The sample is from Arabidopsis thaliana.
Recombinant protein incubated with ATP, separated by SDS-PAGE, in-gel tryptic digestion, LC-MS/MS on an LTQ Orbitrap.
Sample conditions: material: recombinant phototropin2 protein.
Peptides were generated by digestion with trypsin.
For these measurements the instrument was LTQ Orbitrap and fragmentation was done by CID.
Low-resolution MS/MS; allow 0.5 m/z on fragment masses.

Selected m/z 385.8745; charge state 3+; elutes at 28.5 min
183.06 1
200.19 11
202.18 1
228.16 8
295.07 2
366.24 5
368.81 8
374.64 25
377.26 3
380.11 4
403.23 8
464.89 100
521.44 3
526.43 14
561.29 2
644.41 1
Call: NIFHLQPMR, 0.50; else NLFHLQPMR, 0.50
Mass alone cannot separate the I and L versions.
Observed mass: 1154.602 Da
Fragment assignments (best match):
| m/z | ion |
|---|---|
| 200.19 | a2 |
| 228.16 | b2 |
| 377.26 | b6++ |
| 380.11 | parent-H2O+++ |
| 403.23 | y3 |
| 464.89 | y7++ |
| 521.44 | y8++ |
| 644.41 | y5 |